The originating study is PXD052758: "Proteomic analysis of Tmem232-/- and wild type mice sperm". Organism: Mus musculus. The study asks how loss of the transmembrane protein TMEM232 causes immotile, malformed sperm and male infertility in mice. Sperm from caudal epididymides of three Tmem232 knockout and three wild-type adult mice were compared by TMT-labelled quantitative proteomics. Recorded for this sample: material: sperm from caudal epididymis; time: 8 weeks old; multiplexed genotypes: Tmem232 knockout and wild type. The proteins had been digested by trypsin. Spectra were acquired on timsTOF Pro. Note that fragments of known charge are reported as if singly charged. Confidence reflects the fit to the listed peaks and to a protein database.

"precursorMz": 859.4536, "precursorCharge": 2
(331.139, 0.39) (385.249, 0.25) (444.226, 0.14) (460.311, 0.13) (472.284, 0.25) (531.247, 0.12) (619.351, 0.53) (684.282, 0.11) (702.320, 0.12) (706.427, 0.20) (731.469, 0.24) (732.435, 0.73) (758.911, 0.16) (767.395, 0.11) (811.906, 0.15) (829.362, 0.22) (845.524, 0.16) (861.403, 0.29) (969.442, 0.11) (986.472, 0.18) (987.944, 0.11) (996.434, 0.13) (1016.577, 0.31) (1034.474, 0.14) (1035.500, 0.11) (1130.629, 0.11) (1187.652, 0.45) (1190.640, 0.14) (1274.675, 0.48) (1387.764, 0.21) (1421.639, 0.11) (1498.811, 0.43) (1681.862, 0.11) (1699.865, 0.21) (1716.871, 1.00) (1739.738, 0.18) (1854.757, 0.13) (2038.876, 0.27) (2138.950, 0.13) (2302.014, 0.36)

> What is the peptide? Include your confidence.
MAQLSGNGNILFSPIR (confidence 0.99)

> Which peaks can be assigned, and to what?
732.44  y_6
619.35  y_5
1274.68  y_12
1187.65  y_11
1498.81  y_14-NH3
331.14  b_3
1016.58  y_9
385.25  y_3
472.28  y_4
1387.76  y_13
986.47  b_10
845.52  y_7
444.23  b_4
531.25  b_5
702.32  b_7
969.44  b_10-NH3
1130.63  y_10

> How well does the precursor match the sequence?
Calculated m/z: 859.4563; error: -3.2 ppm.

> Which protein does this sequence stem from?
Alpha-1-antitrypsin 1-6 (Serpina1f, Q9DCQ7), residues 59 to 74.

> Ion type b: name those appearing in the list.
b3, b4, b5, b7 and b10.

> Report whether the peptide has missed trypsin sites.
There are none.